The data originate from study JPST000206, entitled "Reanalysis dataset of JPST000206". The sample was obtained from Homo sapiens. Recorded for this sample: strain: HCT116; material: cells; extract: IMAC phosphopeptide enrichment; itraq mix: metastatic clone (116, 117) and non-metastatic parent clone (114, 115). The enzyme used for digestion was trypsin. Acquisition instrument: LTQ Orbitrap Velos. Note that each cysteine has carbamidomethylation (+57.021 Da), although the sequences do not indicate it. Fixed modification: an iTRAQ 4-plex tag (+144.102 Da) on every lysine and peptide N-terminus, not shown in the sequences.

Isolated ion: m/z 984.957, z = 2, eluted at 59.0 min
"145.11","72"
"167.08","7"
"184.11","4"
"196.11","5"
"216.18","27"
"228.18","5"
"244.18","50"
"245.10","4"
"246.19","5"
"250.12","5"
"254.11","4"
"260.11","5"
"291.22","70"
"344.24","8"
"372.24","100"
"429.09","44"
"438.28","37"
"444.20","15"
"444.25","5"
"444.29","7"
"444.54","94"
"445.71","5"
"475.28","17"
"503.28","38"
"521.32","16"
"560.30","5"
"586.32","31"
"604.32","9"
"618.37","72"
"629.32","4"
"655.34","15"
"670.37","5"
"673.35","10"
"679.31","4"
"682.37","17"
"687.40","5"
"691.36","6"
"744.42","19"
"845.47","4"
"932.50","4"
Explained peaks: 291.22 y1 +K; 438.28 y2 +F; 682.37 y4 +PM[Oxidation]; 244.18 b1 +V; 372.24 b2 +Q; 503.28 b3 +M; 604.32 b4 +T; 691.36 b5 +S; 521.32 y3-64; 618.37 y4-64; 586.32 b4-18; 673.35 b5-18; 216.18 a1; 344.24 a2; 475.28 a3; 245.10 int(PM[Oxidation]); 260.11 int(QM); 145.11 intact tag
Best match: VQMTSPSSTGS[Phospho]PM[Oxidation]FK
Certainty: 45%
Competing matches: VQMTS[Phospho]PSSTGSPM[Oxidation]FK [15%]; VQMTSPSS[Phospho]TGSPM[Oxidation]FK [15%]; VQMTSPS[Phospho]STGSPM[Oxidation]FK [10%]
The peaks do not settle the modification site.
Protein: Nuclear pore complex protein Nup153 (NUP153, P49790); Location: 512-526; Precursor neutral mass: 1967.899 Da